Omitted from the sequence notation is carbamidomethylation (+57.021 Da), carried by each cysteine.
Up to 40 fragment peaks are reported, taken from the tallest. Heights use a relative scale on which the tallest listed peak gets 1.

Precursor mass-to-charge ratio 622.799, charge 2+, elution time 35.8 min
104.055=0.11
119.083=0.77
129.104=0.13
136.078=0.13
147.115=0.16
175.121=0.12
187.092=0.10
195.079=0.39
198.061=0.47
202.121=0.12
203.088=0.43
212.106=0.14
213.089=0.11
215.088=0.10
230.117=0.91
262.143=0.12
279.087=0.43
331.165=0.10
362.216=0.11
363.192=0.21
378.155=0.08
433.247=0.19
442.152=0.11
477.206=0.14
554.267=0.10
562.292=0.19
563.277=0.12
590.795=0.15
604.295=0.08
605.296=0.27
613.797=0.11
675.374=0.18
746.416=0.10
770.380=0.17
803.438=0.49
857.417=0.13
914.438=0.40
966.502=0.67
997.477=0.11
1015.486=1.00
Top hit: MM(+15.99)YGAIEAGGTK - 0.50; else M(+15.99)MYGAIEAGGTK - 0.35
Observed mass: 1243.583 Da
Peak identities under the best match:
104.055=0.11 "imm. M"
119.083=0.77 "?"
129.104=0.13 "y_1-H2O"
136.078=0.13 "imm. Y"
147.115=0.16 "y_1"
175.121=0.12 "?"
187.092=0.10 "?"
195.079=0.39 "?"
198.061=0.47 "?"
202.121=0.12 "?"
203.088=0.43 "?"
212.106=0.14 "?"
213.089=0.11 "?"
215.088=0.10 "b_2-CH4SO"
230.117=0.91 "?"
262.143=0.12 "?"
279.087=0.43 "b_2"
331.165=0.10 "?"
362.216=0.11 "?"
363.192=0.21 "?"
378.155=0.08 "b_3-CH4SO"
433.247=0.19 "y_5"
442.152=0.11 "b_3"
477.206=0.14 "?"
554.267=0.10 "?"
562.292=0.19 "y_6"
563.277=0.12 "?"
590.795=0.15 "prec-CH4SO++"
604.295=0.08 "?"
605.296=0.27 "?"
613.797=0.11 "?"
675.374=0.18 "y_7"
746.416=0.10 "y_8"
770.380=0.17 "?"
803.438=0.49 "y_9"
857.417=0.13 "?"
914.438=0.40 "?"
966.502=0.67 "y_10"
997.477=0.11 "?"
1015.486=1.00 "?"
Likely interfering peptide: TQTGSFPYTDK, 2+, precursor 622.79. Ions: b_2 230.117, y_2 262.143, b_3 331.165, y_3 363.192, y_6 770.380, y_7 857.417, y_8 914.438, y_9 1015.486

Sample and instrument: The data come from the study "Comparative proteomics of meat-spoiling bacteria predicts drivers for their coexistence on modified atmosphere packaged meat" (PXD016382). Recorded for this sample: material: bacterial cells; medium: meat simulation medium; time: exponential growth phase. Enzyme used for proteolysis: trypsin. Recorded with HCD fragmentation (instrument: Q Exactive HF-X).